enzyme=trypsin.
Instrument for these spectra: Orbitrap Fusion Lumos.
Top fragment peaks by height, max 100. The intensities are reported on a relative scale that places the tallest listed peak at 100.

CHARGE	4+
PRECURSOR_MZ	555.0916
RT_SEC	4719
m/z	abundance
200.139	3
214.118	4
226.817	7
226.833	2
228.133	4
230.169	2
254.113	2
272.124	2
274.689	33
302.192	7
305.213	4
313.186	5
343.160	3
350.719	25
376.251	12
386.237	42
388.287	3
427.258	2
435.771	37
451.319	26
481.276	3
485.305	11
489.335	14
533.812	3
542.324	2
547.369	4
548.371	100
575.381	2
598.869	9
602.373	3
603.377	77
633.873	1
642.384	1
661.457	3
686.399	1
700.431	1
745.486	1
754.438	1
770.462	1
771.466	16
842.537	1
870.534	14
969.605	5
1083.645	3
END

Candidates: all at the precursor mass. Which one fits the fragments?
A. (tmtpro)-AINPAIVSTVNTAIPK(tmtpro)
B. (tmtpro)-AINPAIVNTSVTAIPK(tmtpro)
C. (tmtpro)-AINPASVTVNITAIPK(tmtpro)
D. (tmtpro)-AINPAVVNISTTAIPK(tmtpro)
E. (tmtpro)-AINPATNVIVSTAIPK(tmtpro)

Candidate D, (tmtpro)-AINPAVVNISTTAIPK(tmtpro).

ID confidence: 99%
Assigned peaks:
451.319: y1
548.371: y2
274.689: y2++
661.457: y3
376.251: b1
489.335: b2
603.377: b3
700.431: b4
771.466: b5
870.534: b6
969.605: b7
1083.645: b8
754.438: b5-NH3
575.381: a3
842.537: a6
200.139: internal-IN-CO
214.118: internal-VN
228.133: internal-IN
313.186: internal-VVN
481.276: internal-PAVVN
305.213: cleaved tag